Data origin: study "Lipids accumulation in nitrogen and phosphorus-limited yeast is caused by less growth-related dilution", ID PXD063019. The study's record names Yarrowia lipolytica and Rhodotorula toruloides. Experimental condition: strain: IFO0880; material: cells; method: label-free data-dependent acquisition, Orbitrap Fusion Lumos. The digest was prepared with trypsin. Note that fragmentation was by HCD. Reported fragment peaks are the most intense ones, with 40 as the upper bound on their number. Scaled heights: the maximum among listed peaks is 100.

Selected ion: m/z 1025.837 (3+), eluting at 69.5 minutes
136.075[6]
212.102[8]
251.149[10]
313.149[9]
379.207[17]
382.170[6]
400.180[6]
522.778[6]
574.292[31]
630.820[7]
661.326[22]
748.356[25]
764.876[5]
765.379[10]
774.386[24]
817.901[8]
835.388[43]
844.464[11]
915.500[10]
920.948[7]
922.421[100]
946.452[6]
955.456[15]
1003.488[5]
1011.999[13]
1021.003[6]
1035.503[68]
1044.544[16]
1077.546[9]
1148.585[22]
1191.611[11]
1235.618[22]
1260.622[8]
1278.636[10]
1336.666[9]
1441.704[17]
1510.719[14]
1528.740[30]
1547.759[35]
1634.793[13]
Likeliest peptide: IHQPSPLAAEFSYSPNTSLLSSSSPQSSR [confident, 99%]
Share of listed intensity explained: 98%; Bond coverage: 18 of 28; Protein: GTP cyclohydrolase 1 (RHTO0S_05e09054g, A0A061AUS6); Position in protein: 14-42; Taxon: Rhodotorula toruloides; Neutral mass: 3074.489 Da
Fragment annotation:
- y5, 574.29
- y6 +S, 661.33
- y7 +S, 748.36
- y8 +S, 835.39
- y9 +S, 922.42
- y10 +L, 1035.50
- y11 +L, 1148.59
- y12 +S, 1235.62
- y13 +T, 1336.67
- y15 +PN, 1547.76
- y15++, 774.39
- y16 +S, 1634.79
- y16++, 817.90
- b2 +IH, 251.15
- b3 +Q, 379.21
- b8, 844.46
- b9 +A, 915.50
- b10 +E, 1044.54
- b10++, 522.78
- b11 +F, 1191.61
- b12 +S, 1278.64
- b13 +Y, 1441.70
- b14 +S, 1528.74
- b14++, 764.88
- b17++ +PNT, 920.95
- b19++ +SL, 1021.00
- b20++ +L, 1077.55
- y15-H2O++, 765.38
- b12-H2O, 1260.62
- b12-H2O++, 630.82
- b14-H2O, 1510.72
- b18-H2O++, 955.46
- b19-H2O++, 1012.00
- int(PN), 212.10
- int(QPS), 313.15
- int(SPNT), 400.18
- immonium Y, 136.08